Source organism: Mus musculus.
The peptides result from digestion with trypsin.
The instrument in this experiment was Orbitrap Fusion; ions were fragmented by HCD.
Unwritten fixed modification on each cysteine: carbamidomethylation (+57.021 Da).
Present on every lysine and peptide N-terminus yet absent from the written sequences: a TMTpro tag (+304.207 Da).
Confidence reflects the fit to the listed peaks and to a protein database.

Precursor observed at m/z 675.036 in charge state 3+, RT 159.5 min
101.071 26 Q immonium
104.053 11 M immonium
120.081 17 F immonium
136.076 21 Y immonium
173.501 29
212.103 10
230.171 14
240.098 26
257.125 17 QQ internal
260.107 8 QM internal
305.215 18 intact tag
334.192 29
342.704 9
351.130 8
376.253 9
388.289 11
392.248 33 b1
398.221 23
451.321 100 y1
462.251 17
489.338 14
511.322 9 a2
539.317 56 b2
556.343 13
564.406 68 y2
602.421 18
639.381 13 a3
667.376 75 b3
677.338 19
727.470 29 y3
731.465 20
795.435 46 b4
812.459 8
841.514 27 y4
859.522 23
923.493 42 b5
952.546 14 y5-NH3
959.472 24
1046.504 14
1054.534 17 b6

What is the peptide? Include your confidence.
SFQQQMQNYLK (prob. 0.99)